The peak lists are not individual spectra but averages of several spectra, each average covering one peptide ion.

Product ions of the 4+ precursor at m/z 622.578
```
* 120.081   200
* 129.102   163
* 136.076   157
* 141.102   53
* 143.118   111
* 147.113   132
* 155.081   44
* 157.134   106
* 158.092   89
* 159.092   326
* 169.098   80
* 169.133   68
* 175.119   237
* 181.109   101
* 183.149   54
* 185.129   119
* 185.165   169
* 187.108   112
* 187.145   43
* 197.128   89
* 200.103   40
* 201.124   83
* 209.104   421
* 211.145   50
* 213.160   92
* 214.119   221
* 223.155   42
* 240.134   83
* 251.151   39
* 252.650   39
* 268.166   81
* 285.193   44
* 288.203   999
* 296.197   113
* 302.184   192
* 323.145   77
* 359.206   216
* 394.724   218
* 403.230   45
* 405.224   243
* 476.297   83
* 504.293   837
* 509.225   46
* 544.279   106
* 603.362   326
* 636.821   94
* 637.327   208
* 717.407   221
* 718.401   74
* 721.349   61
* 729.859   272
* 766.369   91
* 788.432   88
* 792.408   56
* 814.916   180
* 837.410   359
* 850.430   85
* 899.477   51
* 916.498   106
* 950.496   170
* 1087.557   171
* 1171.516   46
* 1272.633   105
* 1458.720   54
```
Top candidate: HAPVVVNAAGIWGQHIAEYADLR, probability 0.99
Chemical formula: C113H171N33O31; Share of listed intensity explained: 84%; Bonds covered: 18 of 22; Protein match: Anaerobic glycerol-3-phosphate dehydrogenase subunit A (glpA, P0A9C0); Residues: 201-223
Peak annotations: y_1 = 175.119; y_2 = 288.203; y_3 = 403.230; y_5 = 637.327; y_6 = 766.369; y_7 = 837.410; y_8 = 950.496; y_9 = 1087.557; y_9++ = 544.279; y_11 = 1272.633; y_12 = 1458.720; y_12++ = 729.859; y_14++ = 814.916; y_15++ = 850.430; b_2 = 209.104; b_4 = 405.224; b_5 = 504.293; b_5++ = 252.650; b_6 = 603.362; b_6++ = 302.184; b_7 = 717.407; b_7++ = 359.206; b_8 = 788.432; b_8++ = 394.724; b_10 = 916.498; y_1-NH3 = 158.092; y_12-NH3++ = 721.349; b_10-NH3 = 899.477; a_2 = 181.109; a_5 = 476.297; int AP-CO = 141.102; int IA-CO = 157.134; int AP = 169.098; int PV-CO = 169.133; int IA = 185.129; int PV = 197.128; int AAG = 200.103; int VN = 214.119; int HI-CO = 223.155; int HI = 251.151; int APV = 268.166; int PVV = 296.197; int GQH = 323.145; int WGQH = 509.225; immonium Y = 136.076; immonium W = 159.092; b_7 M+1 = 718.401

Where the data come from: The specimen is from Escherichia coli. Fragmented using HCD.